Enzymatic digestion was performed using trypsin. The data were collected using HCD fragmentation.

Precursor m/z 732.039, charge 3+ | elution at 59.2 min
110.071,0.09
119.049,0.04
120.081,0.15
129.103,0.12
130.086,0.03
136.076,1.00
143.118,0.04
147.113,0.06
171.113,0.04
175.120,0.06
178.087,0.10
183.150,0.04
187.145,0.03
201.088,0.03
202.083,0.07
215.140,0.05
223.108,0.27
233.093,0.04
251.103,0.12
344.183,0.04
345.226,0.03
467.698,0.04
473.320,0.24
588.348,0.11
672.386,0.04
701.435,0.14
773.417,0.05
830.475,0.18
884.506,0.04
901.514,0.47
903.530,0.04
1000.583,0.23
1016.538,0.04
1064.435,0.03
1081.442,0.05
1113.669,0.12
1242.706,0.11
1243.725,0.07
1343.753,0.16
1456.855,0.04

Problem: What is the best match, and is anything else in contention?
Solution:
1) YSGDNSNLTELVAELDGLRK	99%

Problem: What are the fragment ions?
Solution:
| m/z | ion |
|---|---|
| 136.076 | imm Y |
| 901.514 | y_8 |
| 223.108 | a_2 |
| 473.320 | y_4 |
| 1000.583 | y_9 |
| 830.475 | y_7 |
| 1343.753 | y_12 |
| 701.435 | y_6 |
| 129.103 | y_1-H2O |
| 251.103 | b_2 |
| 1113.669 | y_10 |
| 1242.706 | y_11 |
| 588.348 | y_5 |
| 202.083 | internal NS |
| 147.113 | y_1 |
| 215.140 | internal LT |
| 1081.442 | b_10 |
| 171.113 | internal VA |
| 672.386 | y_12 2+ |
| 1456.855 | y_13 |
| 344.183 | internal LTE |
| 233.093 | b_2-H2O |
| 143.118 | internal VA-CO |
| 187.145 | internal LT-CO |
| 130.086 | y_1-NH3 |
| 201.088 | internal AE |

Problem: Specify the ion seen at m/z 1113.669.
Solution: The signal at m/z 1113.669 corresponds to y_10, namely the last 10 residues (LVAELDGLRK), charge 1+.